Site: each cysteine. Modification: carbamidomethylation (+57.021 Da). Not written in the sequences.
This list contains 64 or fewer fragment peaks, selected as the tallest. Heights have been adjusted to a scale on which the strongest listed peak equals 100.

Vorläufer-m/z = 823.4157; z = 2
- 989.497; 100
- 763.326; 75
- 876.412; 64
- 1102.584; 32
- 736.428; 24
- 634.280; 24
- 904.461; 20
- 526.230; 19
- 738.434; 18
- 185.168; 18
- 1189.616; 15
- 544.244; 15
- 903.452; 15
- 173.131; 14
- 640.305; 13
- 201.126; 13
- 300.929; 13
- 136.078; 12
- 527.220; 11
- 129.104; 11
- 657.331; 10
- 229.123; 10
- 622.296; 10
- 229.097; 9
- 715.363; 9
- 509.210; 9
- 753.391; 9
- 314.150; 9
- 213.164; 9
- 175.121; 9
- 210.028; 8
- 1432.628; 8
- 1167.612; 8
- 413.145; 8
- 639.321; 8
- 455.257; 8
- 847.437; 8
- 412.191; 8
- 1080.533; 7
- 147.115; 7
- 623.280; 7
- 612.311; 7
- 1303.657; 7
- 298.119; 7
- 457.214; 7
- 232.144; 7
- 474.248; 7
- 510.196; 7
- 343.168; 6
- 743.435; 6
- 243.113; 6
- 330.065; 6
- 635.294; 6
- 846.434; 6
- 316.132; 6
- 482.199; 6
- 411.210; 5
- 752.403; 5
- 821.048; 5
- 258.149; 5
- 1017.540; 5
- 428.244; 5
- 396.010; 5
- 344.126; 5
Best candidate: IDNNSILIECNQGR
Assignment confidence: secure, 99%
Mass error: +16.9 ppm; Intensity explained: 59%; Cleavages seen: 11 of 13; Taxon: Brochothrix thermosphacta; Neutral mass: 1644.817 Da; Residues the ladder does not order: I1-D2, N11-Q12
Fragment assignments:
- 989.497; 100 y(8)
- 763.326; 75 y(6)
- 876.412; 64 y(7)
- 1102.584; 32 y(9)
- 736.428; 24 ?
- 634.280; 24 y(5)
- 904.461; 20 ?
- 526.230; 19 b(5)-18
- 738.434; 18 ?
- 185.168; 18 ?
- 1189.616; 15 y(10)
- 544.244; 15 b(5)
- 903.452; 15 ?
- 173.131; 14 ?
- 640.305; 13 b(6)-17
- 201.126; 13 a(2)
- 300.929; 13 ?
- 136.078; 12 ?
- 527.220; 11 b(5)-17
- 129.104; 11 ?
- 657.331; 10 b(6)
- 229.123; 10 b(2)
- 622.296; 10 ?
- 229.097; 9 internal NN
- 715.363; 9 ?
- 509.210; 9 ?
- 753.391; 9 b(7)-17
- 314.150; 9 ?
- 213.164; 9 ?
- 175.121; 9 y(1)
- 210.028; 8 ?
- 1432.628; 8 ?
- 1167.612; 8 ?
- 413.145; 8 ?
- 639.321; 8 b(6)-18
- 455.257; 8 ?
- 847.437; 8 ?
- 412.191; 8 ?
- 1080.533; 7 ?
- 147.115; 7 ?
- 623.280; 7 ?
- 612.311; 7 ?
- 1303.657; 7 y(11)
- 298.119; 7 internal NNS-18
- 457.214; 7 b(4)
- 232.144; 7 y(2)
- 474.248; 7 y(4)
- 510.196; 7 ?
- 343.168; 6 b(3)
- 743.435; 6 ?
- 243.113; 6 internal NQ
- 330.065; 6 ?
- 635.294; 6 ?
- 846.434; 6 ?
- 316.132; 6 internal NNS
- 482.199; 6 ?
- 411.210; 5 ?
- 752.403; 5 b(7)-18
- 821.048; 5 ?
- 258.149; 5 ?
- 1017.540; 5 ?
- 428.244; 5 ?
- 396.010; 5 ?
- 344.126; 5 internal DNN

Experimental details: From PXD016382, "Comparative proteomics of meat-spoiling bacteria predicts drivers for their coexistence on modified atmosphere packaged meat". Recorded for this sample: material: bacterial cells; medium: meat simulation medium; time: exponential growth phase. Cleaved with trypsin. The spectra come from Q Exactive HF-X, and fragmentation was by HCD.